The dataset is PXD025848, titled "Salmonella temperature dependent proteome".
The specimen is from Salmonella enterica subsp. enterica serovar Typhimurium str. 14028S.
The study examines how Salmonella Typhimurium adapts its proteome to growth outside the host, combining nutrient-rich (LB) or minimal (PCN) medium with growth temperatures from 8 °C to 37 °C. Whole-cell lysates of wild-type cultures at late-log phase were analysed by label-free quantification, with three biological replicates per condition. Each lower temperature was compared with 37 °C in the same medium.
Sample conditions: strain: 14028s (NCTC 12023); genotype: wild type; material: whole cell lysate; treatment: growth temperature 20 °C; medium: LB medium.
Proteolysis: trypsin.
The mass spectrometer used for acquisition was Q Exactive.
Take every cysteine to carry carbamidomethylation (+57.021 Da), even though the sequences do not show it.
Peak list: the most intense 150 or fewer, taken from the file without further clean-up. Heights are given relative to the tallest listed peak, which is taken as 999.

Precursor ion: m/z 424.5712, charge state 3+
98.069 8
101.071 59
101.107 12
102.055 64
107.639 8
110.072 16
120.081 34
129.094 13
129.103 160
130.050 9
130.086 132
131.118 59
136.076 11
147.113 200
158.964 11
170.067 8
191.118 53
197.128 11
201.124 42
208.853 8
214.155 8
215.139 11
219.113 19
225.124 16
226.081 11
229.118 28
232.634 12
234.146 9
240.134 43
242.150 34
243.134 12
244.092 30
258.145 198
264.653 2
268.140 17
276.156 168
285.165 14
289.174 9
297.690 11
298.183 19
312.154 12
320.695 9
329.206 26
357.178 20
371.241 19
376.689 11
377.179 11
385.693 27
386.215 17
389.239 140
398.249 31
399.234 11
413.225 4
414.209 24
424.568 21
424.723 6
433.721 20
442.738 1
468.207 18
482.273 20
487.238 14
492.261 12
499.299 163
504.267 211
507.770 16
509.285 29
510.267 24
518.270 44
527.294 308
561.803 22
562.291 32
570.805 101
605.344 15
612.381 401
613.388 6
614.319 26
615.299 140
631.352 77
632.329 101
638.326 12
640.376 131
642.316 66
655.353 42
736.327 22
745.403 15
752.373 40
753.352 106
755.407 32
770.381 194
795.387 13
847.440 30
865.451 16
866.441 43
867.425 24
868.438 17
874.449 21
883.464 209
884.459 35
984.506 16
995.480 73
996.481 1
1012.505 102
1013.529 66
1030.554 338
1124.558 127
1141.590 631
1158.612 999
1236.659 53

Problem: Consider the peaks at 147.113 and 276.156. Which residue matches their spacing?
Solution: The separation is 129.043, consistent with glutamate (E) at residue mass 129.043.

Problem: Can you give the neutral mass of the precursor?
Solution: Applying (m/z − 1.00728) × 3 yields 1270.692 Da.

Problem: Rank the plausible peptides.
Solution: LQREIQDIEK (secure, 99%)

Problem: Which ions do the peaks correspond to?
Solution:
101.071 → Q immonium
101.107 → K immonium
102.055 → E immonium
129.103 → y1-H2O
130.086 → y1-NH3
147.113 → y1
191.118 → b3-NH3++
201.124 → int DI-CO
214.155 → a2
215.139 → int EI-CO
225.124 → b2-NH3
229.118 → int DI
242.150 → b2
243.134 → int EI
244.092 → int QD
258.145 → y2-H2O
276.156 → y2
285.165 → int QR
320.695 → b5++
357.178 → int IQD
389.239 → y3
398.249 → b3
399.234 → int REI
414.209 → int QRE
424.568 → p+++
433.721 → b7-NH3++
487.238 → y4-NH3
499.299 → a4
504.267 → y4
509.285 → b4-H2O
510.267 → b4-NH3
527.294 → b4
570.805 → y9-H2O++
612.381 → a5
613.388 → a5 isotope
614.319 → y5-H2O
615.299 → y5-NH3
632.329 → y5
640.376 → b5
745.403 → y6
865.451 → b7-H2O
866.441 → b7-NH3
874.449 → y7
883.464 → b7
1013.529 → y8-NH3
1030.554 → y8
1141.590 → y9-NH3
1158.612 → y9